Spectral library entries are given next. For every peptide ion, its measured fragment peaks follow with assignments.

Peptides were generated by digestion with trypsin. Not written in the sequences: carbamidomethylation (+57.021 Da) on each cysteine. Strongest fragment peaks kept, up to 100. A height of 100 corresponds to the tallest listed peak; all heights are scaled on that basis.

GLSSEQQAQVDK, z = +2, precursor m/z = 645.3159
[86.099 6]
[129.102 5] (y1-18)
[130.082 5]
[143.112 11]
[143.128 5]
[171.114 12] (b2)
[212.113 5]
[240.093 6]
[244.170 10]
[245.169 9]
[251.144 5]
[258.139 8]
[262.127 7]
[262.139 14] (y2)
[274.180 14]
[274.193 12]
[288.155 4] (int LSS)
[290.153 5]
[309.152 4]
[311.135 5]
[328.152 7]
[343.152 5]
[361.203 11] (y3)
[368.161 6]
[411.192 4]
[438.208 4]
[472.242 4] (y4-17)
[489.267 8] (y4)
[560.263 9] (y10^2)
[560.312 14] (y5)
[627.394 4]
[627.817 4]
[637.310 11]
[671.332 6] (y6-17)
[674.321 5]
[688.338 9]
[688.370 13] (y6)
[699.384 5]
[746.309 5]
[789.349 3]
[799.411 9]
[800.386 7]
[816.417 22] (y7)
[860.381 3]
[869.362 3]
[888.387 4]
[929.445 5] (b9)
[945.460 22] (y8)
[973.427 4]
[980.414 4]
[989.428 12]
[1017.422 12]
[1017.451 14]
[1023.452 5]
[1032.483 13] (y9)
[1034.498 3]
[1088.521 4]
[1102.522 4] (y10-17)
[1119.484 10]
[1119.554 9]
[1120.534 6]
[1290.587 100]
Estimated confidence: 99%